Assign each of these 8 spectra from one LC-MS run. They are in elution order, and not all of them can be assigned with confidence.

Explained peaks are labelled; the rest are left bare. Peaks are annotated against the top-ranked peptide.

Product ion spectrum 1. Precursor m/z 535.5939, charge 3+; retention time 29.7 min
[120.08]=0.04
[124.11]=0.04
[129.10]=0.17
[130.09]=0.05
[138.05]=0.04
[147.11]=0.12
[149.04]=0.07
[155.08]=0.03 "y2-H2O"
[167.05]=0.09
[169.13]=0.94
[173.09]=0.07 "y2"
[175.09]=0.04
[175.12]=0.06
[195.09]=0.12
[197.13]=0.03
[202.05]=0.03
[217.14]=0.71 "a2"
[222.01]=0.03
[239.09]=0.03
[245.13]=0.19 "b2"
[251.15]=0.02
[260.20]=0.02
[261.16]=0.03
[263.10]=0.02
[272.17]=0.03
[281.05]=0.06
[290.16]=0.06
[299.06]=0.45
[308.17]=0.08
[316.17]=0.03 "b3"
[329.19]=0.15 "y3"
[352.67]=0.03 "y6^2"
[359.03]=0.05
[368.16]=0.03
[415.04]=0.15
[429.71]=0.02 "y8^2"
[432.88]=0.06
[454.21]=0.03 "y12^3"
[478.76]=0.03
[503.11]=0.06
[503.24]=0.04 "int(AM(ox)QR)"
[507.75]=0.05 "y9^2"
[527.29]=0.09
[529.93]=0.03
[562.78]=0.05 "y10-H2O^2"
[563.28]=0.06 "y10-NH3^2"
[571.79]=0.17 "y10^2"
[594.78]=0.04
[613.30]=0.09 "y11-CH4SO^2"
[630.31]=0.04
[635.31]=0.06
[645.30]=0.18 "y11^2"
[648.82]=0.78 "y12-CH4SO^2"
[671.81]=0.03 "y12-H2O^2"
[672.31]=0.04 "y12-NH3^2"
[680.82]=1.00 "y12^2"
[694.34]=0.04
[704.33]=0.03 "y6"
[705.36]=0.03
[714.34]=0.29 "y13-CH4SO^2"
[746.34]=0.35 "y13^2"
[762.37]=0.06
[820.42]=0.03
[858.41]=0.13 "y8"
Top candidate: LMAM(ox)QRPGPYDRPG
Match probability: 0.99

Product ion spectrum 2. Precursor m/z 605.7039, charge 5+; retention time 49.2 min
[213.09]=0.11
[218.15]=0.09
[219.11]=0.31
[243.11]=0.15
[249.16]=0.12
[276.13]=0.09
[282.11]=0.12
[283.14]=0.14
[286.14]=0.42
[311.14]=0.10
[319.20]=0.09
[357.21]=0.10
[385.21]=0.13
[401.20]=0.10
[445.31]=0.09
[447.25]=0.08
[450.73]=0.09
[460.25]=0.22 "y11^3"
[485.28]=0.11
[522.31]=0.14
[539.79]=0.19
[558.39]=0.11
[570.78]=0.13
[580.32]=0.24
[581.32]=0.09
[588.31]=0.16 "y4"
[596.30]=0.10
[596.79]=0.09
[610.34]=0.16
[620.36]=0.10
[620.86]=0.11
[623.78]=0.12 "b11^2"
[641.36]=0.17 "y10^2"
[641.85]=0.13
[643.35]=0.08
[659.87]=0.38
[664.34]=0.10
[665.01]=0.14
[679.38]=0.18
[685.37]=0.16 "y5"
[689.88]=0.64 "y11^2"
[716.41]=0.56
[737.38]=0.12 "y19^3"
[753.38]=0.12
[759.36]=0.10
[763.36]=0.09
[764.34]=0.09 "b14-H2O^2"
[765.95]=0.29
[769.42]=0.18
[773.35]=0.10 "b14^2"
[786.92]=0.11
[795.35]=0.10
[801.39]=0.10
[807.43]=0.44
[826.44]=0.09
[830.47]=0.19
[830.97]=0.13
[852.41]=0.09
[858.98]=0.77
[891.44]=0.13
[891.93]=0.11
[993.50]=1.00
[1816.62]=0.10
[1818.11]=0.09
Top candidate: SFRGHDLMSNTPDSVPPEELKPYHIR via the M+2 peak
Match probability: 0.75

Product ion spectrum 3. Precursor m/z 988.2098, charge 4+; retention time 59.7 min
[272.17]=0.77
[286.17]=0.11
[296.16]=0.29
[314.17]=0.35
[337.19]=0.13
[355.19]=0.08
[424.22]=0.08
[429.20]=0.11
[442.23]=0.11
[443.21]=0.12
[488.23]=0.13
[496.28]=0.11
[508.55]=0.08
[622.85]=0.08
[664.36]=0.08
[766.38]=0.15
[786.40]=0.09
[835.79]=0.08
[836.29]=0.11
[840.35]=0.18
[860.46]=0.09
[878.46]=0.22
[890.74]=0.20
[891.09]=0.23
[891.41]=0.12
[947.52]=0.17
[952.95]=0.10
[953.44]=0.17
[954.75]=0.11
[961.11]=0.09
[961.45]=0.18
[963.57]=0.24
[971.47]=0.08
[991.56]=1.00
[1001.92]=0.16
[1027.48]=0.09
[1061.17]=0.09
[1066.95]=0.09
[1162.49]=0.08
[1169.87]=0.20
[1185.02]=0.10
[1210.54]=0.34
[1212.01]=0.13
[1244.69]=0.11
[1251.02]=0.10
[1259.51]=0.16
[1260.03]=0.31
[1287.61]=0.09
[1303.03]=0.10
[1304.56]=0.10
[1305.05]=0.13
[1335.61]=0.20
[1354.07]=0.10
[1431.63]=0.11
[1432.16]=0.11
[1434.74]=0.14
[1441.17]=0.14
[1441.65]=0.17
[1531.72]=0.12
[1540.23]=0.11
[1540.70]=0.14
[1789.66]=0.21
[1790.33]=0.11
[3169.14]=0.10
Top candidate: unidentified

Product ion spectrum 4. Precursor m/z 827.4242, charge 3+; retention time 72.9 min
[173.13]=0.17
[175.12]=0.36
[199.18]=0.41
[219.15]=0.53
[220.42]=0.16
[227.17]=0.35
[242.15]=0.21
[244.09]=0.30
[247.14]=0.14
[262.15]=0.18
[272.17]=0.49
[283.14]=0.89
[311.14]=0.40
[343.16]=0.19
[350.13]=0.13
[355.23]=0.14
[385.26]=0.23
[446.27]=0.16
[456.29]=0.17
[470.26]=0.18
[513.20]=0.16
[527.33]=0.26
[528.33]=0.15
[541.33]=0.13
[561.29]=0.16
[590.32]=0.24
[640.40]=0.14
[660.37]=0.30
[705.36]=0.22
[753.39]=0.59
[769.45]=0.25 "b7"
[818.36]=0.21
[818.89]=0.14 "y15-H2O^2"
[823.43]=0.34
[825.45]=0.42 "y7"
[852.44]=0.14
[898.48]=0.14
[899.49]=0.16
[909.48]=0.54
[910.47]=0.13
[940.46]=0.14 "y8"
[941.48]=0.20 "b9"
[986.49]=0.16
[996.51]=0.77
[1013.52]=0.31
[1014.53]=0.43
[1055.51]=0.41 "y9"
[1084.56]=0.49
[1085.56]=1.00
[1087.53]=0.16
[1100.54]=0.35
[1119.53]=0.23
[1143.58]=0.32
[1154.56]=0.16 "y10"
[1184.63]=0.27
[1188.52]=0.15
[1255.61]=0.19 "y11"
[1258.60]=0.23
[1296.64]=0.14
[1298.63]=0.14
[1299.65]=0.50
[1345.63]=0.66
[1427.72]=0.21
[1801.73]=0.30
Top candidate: EGKEILVGDVGQTVDDPYATFVK
Match probability: 0.90

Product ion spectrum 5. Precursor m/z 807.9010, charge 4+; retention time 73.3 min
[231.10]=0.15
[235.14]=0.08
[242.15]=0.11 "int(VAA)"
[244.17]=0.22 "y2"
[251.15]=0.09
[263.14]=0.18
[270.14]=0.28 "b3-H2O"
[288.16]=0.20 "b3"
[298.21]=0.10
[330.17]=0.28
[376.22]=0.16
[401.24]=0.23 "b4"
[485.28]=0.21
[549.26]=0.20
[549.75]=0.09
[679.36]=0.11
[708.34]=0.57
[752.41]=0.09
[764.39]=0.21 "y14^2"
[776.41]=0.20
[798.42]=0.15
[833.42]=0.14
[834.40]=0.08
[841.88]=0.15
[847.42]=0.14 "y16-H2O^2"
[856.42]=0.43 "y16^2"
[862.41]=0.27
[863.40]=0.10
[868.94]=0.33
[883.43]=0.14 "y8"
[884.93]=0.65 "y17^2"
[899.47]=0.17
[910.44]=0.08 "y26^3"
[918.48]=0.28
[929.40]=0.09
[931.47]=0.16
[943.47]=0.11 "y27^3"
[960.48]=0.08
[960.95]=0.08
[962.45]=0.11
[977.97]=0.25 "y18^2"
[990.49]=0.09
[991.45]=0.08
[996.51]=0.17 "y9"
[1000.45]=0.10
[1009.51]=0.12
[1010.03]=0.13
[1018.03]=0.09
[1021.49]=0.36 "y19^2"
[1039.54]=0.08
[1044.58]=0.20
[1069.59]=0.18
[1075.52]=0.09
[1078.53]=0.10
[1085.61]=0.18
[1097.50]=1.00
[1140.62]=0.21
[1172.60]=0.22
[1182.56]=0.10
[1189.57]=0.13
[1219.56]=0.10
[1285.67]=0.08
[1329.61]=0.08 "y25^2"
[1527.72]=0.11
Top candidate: SSIIVAADESTISWGPSPTFGELGYGD(-h2o)HKPK
Match probability: 0.35

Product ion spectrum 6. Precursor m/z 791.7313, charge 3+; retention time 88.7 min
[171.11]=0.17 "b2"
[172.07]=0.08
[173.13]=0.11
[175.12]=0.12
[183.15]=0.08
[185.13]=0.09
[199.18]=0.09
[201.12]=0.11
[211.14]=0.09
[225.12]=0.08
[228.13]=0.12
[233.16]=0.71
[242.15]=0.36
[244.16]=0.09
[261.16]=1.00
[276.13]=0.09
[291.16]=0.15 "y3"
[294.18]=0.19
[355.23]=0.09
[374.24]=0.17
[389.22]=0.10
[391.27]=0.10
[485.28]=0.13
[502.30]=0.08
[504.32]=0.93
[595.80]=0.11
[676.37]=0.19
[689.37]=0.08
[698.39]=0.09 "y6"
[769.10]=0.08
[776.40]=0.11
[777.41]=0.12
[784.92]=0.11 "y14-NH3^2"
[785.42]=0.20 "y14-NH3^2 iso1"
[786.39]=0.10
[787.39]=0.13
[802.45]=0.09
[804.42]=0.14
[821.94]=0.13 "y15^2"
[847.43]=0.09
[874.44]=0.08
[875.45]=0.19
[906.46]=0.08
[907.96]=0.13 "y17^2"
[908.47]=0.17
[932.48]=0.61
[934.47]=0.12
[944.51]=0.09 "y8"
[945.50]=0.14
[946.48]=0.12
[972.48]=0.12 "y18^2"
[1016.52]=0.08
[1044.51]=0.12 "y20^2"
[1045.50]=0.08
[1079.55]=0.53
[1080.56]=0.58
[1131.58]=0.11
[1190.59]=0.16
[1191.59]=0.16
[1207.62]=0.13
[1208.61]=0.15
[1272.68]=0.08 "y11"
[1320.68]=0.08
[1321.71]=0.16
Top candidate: GINGSEGDGAEIAEKFVFFIGSK via the M+1 peak
Match probability: 0.90

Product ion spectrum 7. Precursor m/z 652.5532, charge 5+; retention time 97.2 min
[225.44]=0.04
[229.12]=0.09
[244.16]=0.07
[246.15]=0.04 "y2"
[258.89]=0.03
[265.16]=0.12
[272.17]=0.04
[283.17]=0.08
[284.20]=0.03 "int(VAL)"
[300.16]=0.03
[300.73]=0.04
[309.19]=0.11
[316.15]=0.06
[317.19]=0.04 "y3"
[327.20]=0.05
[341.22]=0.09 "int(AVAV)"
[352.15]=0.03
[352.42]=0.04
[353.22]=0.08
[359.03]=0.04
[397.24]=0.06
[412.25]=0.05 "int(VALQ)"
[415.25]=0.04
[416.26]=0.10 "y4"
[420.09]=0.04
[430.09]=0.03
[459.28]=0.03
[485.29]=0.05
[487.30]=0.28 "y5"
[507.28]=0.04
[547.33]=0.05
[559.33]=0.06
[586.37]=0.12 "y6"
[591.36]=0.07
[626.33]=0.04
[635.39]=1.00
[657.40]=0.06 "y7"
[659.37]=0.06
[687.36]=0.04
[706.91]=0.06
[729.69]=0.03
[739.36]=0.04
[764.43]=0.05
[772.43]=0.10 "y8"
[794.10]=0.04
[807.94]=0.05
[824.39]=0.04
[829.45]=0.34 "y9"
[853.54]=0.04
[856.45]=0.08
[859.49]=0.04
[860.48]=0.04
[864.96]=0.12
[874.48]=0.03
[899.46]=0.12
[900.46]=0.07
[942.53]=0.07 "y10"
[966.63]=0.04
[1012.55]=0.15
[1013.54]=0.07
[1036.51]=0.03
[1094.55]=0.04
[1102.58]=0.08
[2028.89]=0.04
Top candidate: VAGFVRDLGCERVALQFPDQLLGDAVAVAAR via the M+2 peak
Match probability: 0.90

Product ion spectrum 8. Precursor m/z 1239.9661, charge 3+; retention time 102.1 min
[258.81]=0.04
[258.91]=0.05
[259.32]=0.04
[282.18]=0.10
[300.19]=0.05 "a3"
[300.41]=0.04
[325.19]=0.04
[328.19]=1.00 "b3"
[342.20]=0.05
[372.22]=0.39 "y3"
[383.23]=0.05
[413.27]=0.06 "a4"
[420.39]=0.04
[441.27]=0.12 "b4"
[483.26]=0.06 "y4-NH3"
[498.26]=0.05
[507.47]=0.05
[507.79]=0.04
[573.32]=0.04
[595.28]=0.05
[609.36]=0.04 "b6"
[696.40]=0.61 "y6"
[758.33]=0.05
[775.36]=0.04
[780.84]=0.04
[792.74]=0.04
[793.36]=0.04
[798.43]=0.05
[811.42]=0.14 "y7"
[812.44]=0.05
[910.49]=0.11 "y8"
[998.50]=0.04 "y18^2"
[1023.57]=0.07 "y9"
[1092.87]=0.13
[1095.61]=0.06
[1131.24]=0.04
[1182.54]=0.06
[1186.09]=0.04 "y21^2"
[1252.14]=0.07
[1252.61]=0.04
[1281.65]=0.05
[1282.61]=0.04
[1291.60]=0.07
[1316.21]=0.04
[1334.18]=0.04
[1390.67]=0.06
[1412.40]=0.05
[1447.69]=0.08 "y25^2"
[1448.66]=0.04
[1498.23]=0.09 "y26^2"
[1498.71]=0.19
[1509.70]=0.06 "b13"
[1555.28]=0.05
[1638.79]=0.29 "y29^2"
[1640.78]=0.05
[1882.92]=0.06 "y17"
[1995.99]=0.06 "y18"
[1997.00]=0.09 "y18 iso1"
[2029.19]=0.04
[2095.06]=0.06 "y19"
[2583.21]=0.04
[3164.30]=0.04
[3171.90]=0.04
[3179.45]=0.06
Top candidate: VEVLPALTDNYMYLVIDDETKEAAIVDPVQPQK via the M+1 peak
Match probability: 0.50
Alternatives: VEVLPALTDN(deam)YMYLVIDDETKEAAIVDPVQPQK (confidence 0.30)
Either deamidation, or the instrument picked a heavier isotope.

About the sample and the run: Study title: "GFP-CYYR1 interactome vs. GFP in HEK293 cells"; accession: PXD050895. Organism(s): Homo sapiens. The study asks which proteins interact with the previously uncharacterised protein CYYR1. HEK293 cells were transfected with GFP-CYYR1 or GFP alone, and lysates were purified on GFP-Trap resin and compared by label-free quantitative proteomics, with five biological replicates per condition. Conditions of this sample: strain: HEK293; material: cell lysate; extract: GFP-Trap affinity pull-down. Proteins were digested with trypsin. Spectra were acquired by HCD fragmentation; the instrument was Q Exactive HF-X.